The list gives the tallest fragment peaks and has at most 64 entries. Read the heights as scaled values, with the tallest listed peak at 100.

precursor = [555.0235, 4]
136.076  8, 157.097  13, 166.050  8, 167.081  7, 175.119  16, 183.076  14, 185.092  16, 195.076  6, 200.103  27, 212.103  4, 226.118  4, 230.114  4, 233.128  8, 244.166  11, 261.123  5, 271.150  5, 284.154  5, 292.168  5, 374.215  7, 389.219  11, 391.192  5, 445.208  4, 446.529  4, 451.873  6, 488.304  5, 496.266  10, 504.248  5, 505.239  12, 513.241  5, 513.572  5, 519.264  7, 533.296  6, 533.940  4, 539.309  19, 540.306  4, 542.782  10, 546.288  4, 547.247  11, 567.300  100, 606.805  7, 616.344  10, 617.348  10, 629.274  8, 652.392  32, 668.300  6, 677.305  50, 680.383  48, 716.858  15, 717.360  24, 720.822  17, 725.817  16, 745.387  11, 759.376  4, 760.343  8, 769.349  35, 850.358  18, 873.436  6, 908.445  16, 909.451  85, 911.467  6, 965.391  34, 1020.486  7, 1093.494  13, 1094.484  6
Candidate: NRPAGAIPSPYKDGSSNNSER (confidence 0.99)
Formula: C91H145N31O34
Monoisotopic mass: 2216.0570 Da
Bond coverage: 12 of 20
Taxon: Mus musculus
Peaks accounted for:
* 567.300 = b6+
* 677.305 = y12++
* 680.383 = b7+
* 769.349 = y14++
* 965.391 = y9+
* 652.392 = a7+
* 850.358 = y8+
* 720.822 = y13++
* 175.119 = y1+
* 185.092 = int. PS
* 157.097 = int. PS-CO
* 1093.494 = y10+
* 505.239 = y4+
* 547.247 = y10++
* 389.219 = b8++
* 496.266 = b5+
* 233.128 = int. PY-CO
* 136.076 = imm Y
* 760.343 = y14-H2O++
* 167.081 = int. PS-H2O
* 668.300 = y12-H2O++
* 451.873 = y12+++
* 504.248 = int. PYKD
* 271.150 = b2+
* 513.572 = y14+++ iso1
* 261.123 = int. PY
* 391.192 = y3+
* 284.154 = b6++
* 292.168 = int. YK
* 513.241 = y14+++
* 445.208 = int. PSPY
* 226.118 = int. PAG
Probable second peptide in the scan: AQYEEIAQR, 2+, precursor 554.28. Ions: b2+ 200.103, y3+ 374.215, y5+ 616.344, y6+ 745.387, y7+ 908.445

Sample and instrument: The sample was prepared from Mus musculus. The proteins underwent trypsin digestion. Precursors were fragmented using HCD; instrument: Q Exactive.